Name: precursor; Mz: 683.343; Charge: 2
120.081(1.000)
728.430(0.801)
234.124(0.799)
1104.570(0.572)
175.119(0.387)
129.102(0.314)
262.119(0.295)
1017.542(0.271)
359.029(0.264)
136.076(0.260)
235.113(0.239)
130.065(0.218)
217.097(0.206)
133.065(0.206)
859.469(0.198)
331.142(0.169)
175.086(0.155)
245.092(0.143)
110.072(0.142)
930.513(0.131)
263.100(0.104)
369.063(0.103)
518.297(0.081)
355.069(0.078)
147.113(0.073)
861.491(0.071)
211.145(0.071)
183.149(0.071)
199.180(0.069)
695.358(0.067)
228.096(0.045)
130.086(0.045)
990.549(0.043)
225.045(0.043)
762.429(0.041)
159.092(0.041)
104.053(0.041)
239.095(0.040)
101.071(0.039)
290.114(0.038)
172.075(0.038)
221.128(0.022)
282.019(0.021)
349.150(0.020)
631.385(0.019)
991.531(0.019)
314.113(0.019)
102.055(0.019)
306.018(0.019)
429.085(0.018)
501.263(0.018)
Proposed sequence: NFSSAMPILTER [confident, 99%]
Modified residues: none
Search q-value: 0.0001
Residues whose order the peaks leave open: N1-F2, L9-E11
Peaks accounted for:
120.081 → F immonium
728.430 → y(6)
234.124 → a(2)
1104.570 → y(10)
175.119 → y(1)
262.119 → b(2)
1017.542 → y(9)
859.469 → y(7)
331.142 → b(3)-H2O
245.092 → b(2)-NH3
930.513 → y(8)
518.297 → y(4)
211.145 → internal PI
183.149 → internal PI-CO
104.053 → M immonium
349.150 → b(3)
631.385 → y(5)
102.055 → E immonium
501.263 → y(4)-NH3

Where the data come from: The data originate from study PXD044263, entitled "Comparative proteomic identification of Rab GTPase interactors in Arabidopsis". The biological material was derived from Arabidopsis thaliana. Conditions of this sample: strain: Col-0; material: roots; treatment: naphthyl acetic acid; dose: 5 µM; time: 3 days after treatment (17 days growth); medium: 0.3x Murashige and Skoog, 1% sucrose, liquid; extract: anti-GFP co-immunoprecipitation of crosslinked microsomes. Protease used: trypsin. The mass spectrometer was Q Exactive.